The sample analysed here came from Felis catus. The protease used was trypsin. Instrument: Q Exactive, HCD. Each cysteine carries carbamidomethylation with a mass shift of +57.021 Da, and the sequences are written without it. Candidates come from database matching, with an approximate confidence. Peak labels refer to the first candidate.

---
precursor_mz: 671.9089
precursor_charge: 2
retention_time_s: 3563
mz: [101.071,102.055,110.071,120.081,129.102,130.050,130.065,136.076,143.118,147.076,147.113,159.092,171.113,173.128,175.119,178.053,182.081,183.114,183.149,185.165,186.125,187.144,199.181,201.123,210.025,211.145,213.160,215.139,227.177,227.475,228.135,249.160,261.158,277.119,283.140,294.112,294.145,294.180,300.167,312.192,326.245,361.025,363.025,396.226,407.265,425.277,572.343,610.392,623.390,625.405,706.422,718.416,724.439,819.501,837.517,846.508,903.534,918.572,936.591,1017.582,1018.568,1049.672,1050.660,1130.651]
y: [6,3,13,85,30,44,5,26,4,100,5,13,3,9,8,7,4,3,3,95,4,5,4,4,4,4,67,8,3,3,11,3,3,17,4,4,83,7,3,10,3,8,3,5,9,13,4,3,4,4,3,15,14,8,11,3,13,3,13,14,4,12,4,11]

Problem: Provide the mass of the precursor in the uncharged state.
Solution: 1341.803 Da, obtained as 2 × (m/z − 1.00728).

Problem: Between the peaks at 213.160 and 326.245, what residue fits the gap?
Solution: The two peaks differ by 113.085; this matches leucine or isoleucine (L/I), residue mass 113.084.

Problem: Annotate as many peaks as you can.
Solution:
y1+ +Q: 147.076
y2+ +F: 294.145
y6+: 718.416
y7+ +K: 846.508
y8+ +G: 903.534
y9+ +N: 1017.582
y10+ +I: 1130.651
b2+ +LV: 213.160
b3+ +I: 326.245
b6+ +NGK: 625.405
b9+ +PIT: 936.591
b10+ +I: 1049.672
y1-NH3+: 130.050
y2-NH3+: 277.119
b9-H2O+: 918.572
a2+: 185.165
internal-PI-CO: 183.149
internal-GK: 186.125
internal-IT-CO: 187.144
internal-PI: 211.145
internal-IT: 215.139
internal-IN: 228.135
internal-IF: 261.158
internal-PIT-H2O: 294.180
internal-NGK: 300.167
internal-PIT: 312.192
internal-PITI: 425.277
internal-PITIF: 572.343
Q immonium: 101.071
F immonium: 120.081

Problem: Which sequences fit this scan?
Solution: LVINGKPITIFQ (confidence 99%)